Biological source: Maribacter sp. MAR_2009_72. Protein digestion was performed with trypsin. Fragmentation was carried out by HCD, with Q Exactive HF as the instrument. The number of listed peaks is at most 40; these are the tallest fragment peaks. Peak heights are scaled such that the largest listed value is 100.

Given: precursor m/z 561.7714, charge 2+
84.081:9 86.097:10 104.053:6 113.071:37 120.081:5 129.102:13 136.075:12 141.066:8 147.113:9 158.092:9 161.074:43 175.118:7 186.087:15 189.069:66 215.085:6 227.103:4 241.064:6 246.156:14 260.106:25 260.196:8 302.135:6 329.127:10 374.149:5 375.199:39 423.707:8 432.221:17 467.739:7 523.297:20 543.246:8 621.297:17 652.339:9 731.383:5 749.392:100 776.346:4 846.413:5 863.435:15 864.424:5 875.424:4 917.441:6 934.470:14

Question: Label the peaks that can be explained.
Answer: {"147.11": "y1", "523.30": "y4", "652.34": "y5", "749.39": "y6", "375.20": "y6^2", "863.44": "y7", "432.22": "y7^2", "934.47": "y8", "467.74": "y8^2", "189.07": "b2", "260.11": "b3", "374.15": "b4", "129.10": "y1-H2O", "731.38": "y6-H2O", "846.41": "y7-NH3", "423.71": "y7-NH3^2", "917.44": "y8-NH3", "161.07": "a2", "158.09": "int AN-CO", "186.09": "int AN", "227.10": "int PE", "84.08": "K-NH3 immonium", "104.05": "M immonium", "136.08": "Y immonium"}

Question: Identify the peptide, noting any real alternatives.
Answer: GMANPEGYRK, probability 99%

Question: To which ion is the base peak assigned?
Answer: Identity of m/z 749.392: y6 - the last 6 residues (PEGYRK), charge 1+.